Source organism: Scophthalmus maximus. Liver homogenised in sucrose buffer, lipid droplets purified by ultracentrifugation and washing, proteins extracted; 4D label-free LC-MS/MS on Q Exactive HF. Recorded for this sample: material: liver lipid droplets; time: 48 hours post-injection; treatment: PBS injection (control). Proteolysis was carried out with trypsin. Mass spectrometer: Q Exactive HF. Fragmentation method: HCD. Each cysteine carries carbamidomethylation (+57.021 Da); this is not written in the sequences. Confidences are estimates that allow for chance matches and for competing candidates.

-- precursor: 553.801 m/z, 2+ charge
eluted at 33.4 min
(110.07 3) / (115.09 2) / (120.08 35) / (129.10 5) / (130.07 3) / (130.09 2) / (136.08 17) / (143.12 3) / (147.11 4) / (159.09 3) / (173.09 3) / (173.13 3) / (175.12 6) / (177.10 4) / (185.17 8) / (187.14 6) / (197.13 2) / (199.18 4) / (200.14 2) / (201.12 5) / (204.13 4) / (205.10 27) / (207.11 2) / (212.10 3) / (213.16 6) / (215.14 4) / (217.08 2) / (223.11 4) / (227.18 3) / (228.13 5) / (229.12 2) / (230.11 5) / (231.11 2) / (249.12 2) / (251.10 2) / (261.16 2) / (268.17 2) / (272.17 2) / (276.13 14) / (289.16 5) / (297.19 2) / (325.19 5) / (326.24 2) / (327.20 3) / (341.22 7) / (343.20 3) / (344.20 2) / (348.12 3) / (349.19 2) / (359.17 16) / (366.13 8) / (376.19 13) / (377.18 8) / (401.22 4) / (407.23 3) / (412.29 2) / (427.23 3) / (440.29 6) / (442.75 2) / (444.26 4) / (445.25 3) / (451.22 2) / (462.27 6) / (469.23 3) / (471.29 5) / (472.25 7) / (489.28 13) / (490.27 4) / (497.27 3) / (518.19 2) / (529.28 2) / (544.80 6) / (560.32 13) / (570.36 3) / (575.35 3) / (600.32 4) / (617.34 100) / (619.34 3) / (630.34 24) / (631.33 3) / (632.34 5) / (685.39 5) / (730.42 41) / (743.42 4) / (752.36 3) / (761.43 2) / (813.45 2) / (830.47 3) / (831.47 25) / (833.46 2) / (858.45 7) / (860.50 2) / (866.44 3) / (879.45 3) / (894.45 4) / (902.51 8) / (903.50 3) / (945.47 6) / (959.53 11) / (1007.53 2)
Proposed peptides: {"FGATLGALSGGR": 0.99}
PTMs: none | Formula: C48H79N15O15 | Monoisotopic mass: 1105.5880 Da | Share of listed intensity explained: 60% | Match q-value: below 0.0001
Fragment matches: 175.12: y1 +R, 289.16: y3 +GG, 376.19: y4 +S, 489.28: y5 +L, 560.32: y6 +A, 617.34: y7 +G, 730.42: y8 +L, 831.47: y9 +T, 902.51: y10 +A, 959.53: y11 +G, 205.10: b2 +FG, 276.13: b3 +A, 377.18: b4 +T, 813.45: y9-H2O, 407.23: y9-H2O²⁺, 442.75: y10-H2O²⁺, 359.17: b4-H2O, 472.25: b5-H2O, 529.28: b6-H2O, 600.32: b7-H2O, 177.10: a2, 349.19: a4, 544.80: prec-H2O²⁺, 173.09: int. AT, 173.13: int. LS-CO, 187.14: int. TL-CO, 197.13: int. TL-H2O, 201.12: int. LS, 212.10: int. GAT-H2O, 215.14: int. TL, 230.11: int. GAT, 343.20: int. GATL, 120.08: imm. F
Apparently also in the isolation window: YSDIPNFPR, 2+, precursor 554.77. Ions: 251.10: b2, 366.13: b3, 630.34: y5, 743.42: y6, 858.45: y7